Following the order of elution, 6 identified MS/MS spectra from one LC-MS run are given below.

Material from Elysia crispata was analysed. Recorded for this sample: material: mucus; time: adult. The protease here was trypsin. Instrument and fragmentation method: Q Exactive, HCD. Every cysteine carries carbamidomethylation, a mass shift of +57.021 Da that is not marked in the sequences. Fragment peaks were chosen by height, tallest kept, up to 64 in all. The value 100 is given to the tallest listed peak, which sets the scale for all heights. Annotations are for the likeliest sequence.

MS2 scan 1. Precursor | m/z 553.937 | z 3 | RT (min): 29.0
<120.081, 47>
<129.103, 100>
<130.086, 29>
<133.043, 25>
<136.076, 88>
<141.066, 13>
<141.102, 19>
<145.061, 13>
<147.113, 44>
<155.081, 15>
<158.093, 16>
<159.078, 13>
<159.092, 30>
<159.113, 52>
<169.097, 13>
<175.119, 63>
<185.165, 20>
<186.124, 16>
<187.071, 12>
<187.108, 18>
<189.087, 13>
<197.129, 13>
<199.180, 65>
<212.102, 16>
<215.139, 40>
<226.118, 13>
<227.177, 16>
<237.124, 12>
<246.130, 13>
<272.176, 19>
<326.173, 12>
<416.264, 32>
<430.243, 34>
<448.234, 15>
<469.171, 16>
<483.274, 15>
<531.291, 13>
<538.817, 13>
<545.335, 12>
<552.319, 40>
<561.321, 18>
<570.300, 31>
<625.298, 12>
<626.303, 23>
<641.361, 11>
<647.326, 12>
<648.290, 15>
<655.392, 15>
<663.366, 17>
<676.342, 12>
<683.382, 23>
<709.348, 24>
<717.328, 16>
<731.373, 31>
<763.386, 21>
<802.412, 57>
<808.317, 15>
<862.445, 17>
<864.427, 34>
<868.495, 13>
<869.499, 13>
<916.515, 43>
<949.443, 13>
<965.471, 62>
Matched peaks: 175.119: y1 +R; 416.264: y4 +VAA; 531.291: y5 +D; 731.373: y7 +AE; 802.412: y8 +A; 965.471: y9 +Y; 717.328: y13^2; 227.177: b2 +LI; 158.093: y1-17; 199.180: a2; 469.171: int(DSEH); 136.076: Y immonium
Possible peptides: {"LIDSEHYAAEDVAAR": "99%"}

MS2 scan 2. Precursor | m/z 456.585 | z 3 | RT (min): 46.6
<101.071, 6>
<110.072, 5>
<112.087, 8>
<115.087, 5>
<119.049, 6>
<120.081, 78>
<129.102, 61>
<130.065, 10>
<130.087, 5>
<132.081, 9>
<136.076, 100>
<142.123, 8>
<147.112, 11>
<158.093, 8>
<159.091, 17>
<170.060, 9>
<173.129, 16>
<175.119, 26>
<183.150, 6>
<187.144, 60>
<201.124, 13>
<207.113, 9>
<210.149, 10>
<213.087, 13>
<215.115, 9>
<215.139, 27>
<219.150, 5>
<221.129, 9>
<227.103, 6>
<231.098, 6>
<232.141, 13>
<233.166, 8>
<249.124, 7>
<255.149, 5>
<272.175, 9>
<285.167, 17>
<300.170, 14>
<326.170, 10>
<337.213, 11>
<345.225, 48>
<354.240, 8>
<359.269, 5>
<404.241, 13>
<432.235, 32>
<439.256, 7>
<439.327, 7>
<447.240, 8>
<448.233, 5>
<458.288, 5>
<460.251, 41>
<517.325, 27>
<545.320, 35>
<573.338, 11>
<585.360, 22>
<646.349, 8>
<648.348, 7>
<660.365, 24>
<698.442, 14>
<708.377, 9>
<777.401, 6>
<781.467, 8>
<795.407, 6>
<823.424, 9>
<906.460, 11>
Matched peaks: 175.119: y1 +R; 232.141: y2 +G; 345.225: y3 +L; 460.251: y4 +D; 573.338: y5 +L; 660.365: y6 +S; 823.424: y7 +Y; 285.167: b2 +RQ; 432.235: b3 +F; 545.320: b4 +I; 708.377: b5 +Y; 795.407: b6 +S; 158.093: y1-17; 215.115: y2-17; 777.401: b6-18; 404.241: a3; 517.325: a4; 173.129: int(SL-28); 201.124: int(SL); 101.071: Q immonium; 112.087: R-17 immonium; 120.081: F immonium; 136.076: Y immonium
Possible peptides: {"RQFIYSLDLGR": "99%"}

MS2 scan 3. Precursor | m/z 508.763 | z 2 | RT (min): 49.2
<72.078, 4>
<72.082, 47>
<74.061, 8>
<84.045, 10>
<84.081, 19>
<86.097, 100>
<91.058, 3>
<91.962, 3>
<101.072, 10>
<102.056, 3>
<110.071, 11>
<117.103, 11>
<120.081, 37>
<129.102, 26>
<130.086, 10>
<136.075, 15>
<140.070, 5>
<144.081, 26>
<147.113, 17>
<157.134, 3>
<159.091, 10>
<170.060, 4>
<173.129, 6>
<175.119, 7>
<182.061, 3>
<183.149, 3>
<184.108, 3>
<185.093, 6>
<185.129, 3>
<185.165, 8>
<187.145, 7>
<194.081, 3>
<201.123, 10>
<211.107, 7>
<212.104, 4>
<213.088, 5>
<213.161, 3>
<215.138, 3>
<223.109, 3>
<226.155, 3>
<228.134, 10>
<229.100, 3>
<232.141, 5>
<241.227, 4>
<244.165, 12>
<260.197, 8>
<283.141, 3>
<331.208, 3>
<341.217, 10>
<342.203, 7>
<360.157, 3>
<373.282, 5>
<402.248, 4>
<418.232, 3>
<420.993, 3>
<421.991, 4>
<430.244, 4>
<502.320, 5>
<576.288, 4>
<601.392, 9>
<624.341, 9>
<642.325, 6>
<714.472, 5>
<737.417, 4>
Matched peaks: 147.113: y1 +K; 244.165: y2 +P; 430.244: y3 +W; 642.325: y5 +PD; 228.134: b2 +VQ; 129.102: y1-18; 130.086: y1-17; 226.155: y2-18; 211.107: b2-17; 360.157: int(FPD); 72.082: V immonium; 84.045: Q-17 immonium; 84.081: K-17 immonium; 101.072: Q immonium; 120.081: F immonium; 159.091: W immonium
Possible peptides: {"VQFPDWPK": "98%"}

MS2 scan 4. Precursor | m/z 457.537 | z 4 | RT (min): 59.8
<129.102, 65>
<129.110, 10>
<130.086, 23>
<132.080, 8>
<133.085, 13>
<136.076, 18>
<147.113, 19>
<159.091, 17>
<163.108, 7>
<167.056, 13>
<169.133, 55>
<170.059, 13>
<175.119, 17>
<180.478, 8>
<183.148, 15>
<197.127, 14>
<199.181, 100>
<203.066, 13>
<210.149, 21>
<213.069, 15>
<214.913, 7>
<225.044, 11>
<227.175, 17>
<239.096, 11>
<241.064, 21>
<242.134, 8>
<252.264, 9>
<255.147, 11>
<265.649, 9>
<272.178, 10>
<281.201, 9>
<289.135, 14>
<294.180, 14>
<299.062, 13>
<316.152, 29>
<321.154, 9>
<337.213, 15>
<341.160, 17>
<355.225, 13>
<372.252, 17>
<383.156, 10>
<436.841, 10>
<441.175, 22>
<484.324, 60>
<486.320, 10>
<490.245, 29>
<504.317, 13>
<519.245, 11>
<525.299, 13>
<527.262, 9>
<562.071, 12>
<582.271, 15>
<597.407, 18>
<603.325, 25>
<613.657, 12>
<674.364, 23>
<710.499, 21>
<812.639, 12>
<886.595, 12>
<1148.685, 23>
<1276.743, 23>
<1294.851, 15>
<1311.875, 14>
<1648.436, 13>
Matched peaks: 147.113: y1 +K; 294.180: y2 +F; 504.317: y4 +PI; 1276.743: y10; 227.175: b2 +LL; 129.102: y1-18; 130.086: y1-17; 199.181: a2
Possible peptides: {"LLPVKENFLLRPIFK": "90%"}

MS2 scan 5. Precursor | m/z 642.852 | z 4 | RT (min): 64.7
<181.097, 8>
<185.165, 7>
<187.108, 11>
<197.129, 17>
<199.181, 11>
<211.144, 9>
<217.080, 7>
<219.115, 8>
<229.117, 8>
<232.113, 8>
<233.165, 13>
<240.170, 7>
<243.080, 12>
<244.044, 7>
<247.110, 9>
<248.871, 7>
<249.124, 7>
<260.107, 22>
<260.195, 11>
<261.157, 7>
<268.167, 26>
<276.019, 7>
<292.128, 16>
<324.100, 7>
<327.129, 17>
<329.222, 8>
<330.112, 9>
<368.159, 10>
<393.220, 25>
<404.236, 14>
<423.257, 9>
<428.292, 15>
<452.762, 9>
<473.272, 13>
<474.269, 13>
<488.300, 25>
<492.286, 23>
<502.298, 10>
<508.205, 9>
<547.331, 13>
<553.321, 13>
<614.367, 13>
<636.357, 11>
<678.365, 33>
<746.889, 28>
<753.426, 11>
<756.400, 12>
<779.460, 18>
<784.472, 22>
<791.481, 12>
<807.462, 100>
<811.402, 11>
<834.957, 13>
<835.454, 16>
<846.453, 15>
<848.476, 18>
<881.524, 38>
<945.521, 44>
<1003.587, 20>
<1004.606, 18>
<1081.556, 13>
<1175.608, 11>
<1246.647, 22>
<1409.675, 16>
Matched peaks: 393.220: y3 +M[+15.9949]VK; 492.286: y4 +V; 678.365: y5 +W; 848.476: y7 +GL; 945.521: y8 +P; 473.272: y8^2; 807.462: b7; 404.236: b7^2; 452.762: b8^2 +P; 1003.587: b9 +V; 502.298: b9^2; 329.222: y3-64; 614.367: y5-64; 784.472: y7-64; 881.524: y8-64; 746.889: b13-18^2; 268.167: int(IPG); 508.205: int(YQES)
Possible peptides: {"VGLRPFHPVYQESIPGLWVM[+15.9949]VK": "90%"}

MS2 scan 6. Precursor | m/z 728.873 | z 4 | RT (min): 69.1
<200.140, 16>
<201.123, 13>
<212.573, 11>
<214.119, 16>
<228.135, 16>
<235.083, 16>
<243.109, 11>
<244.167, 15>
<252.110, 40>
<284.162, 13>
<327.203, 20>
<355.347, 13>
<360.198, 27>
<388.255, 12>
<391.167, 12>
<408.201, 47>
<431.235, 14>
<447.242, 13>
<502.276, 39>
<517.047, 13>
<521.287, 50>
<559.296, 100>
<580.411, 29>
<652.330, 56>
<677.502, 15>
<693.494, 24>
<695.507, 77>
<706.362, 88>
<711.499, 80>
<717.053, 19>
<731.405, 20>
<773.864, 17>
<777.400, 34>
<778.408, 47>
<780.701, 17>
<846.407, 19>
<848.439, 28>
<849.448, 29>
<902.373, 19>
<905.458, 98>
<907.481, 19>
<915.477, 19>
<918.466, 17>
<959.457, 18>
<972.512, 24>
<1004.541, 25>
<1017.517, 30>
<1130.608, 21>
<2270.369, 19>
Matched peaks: 360.198: y3 +GQR; 431.235: y4 +A; 502.276: y5 +A; 559.296: y6 +G; 706.362: y7 +F; 777.400: y8 +A; 848.439: y9 +A; 905.458: y10 +G; 1004.541: y11 +V; 252.110: b2 +NH; 408.201: b4 +GV; 521.287: b5 +I; 652.330: b6 +M; 235.083: b2-17; 391.167: b4-17; 846.407: b8-18; 201.123: int(SL); 228.135: int(VGA); 849.448: y9 13C
Possible peptides: {"NHGVIMPDANKESTLTSLVGAAFGAAGQR": "90%"}